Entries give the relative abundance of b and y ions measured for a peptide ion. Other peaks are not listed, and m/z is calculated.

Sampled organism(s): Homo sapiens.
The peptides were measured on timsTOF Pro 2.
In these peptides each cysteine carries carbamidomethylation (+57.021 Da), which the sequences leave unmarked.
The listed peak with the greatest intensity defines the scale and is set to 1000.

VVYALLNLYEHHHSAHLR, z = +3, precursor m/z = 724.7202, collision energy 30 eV
[362.207] 876 "b3"
[433.245] 675 "b4"
[546.329] 682 "b5"
[643.810] 961 "y10 2+"
[659.413] 766 "b6"
[700.353] 961 "y11 2+"
[757.374] 701 "y12 2+"
[773.456] 870 "b7"
[813.916] 643 "y13 2+"
[857.449] 545 "y7"
[870.458] 1000 "y14 2+"
[905.977] 818 "y15 2+"
[987.508] 890 "y16 2+"
[994.508] 727 "y8"

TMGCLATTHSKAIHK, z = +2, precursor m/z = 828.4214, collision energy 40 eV
[397.256] 787 "y3"
[450.148] 764 "b4"
[468.293] 832 "y4"
[563.232] 742 "b5"
[634.269] 876 "b6"
[820.479] 910 "y7"
[921.526] 641 "y8"
[1022.574] 1000 "y9"
[1093.611] 674 "y10"
[1188.550] 618 "b11"
[1259.587] 393 "b12"
[1423.747] 112 "y13"

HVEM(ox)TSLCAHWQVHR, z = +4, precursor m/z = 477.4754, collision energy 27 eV
[366.177] 48 "b3"
[411.246] 322 "y3"
[431.725] 562 "y6 2+"
[513.213] 447 "b4"
[539.305] 361 "y4"
[547.259] 630 "y8 2+"
[603.801] 1000 "y9 2+"
[614.260] 553 "b5"
[647.317] 539 "y10 2+"
[697.841] 303 "y11 2+"
[725.384] 322 "y5"
[862.443] 375 "y6"
[933.480] 159 "y7"
[1093.511] 298 "y8"